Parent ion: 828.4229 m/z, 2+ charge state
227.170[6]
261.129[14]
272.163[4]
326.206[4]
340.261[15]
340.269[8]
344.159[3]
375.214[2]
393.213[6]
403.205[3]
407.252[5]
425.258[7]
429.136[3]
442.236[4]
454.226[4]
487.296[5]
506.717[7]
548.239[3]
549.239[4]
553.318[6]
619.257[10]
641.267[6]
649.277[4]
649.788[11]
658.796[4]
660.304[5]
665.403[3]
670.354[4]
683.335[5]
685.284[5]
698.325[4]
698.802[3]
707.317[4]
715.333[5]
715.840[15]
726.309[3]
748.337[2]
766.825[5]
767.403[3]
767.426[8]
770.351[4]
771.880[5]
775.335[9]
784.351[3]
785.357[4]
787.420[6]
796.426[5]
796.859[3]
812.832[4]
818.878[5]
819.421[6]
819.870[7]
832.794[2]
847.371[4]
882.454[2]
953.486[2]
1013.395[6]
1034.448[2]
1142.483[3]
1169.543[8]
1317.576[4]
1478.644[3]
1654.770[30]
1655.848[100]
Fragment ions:
425.258,y3 +HIR
553.318,y5 +GA
767.426,y7 +VD
882.454,y8 +D
953.486,y9 +A
1169.543,y11 +TD
658.796,y12++ +M(+15.99)
715.333,y13++ +I
771.880,y14++ +I
340.261,b3 +III
487.296,b4 +M(+15.99)
407.252,y3-H2O
375.214,y7-H2O++
649.788,y12-H2O++
683.335,y13-CH4SO++
796.426,precursor-CH4SO++
819.421,precursor-H2O++
Hits: {"IIIM(+15.99)TDADVDGAHIR": "very strong, 99%"}
Precursor mass error: -2.2 ppm
Backbone bonds with an ion: 9 of 14
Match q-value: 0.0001
Species: Akkermansia muciniphila
Order taken from the database: T5-D6, V9-D10, G11-A12, H13-R15

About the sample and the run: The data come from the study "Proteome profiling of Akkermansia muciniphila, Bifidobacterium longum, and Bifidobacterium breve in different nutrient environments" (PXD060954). The sample was obtained from Akkermansia muciniphila ATCC BAA-835. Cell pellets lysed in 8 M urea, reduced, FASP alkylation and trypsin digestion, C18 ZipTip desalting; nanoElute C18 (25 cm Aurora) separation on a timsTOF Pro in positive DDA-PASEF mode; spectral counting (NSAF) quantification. Experimental condition: strain: ATCC BAA-835; treatment: monoculture; medium: BHI base medium; material: cell pellet; time: 24 h. Digestion was done with trypsin. These spectra were measured on timsTOF Pro.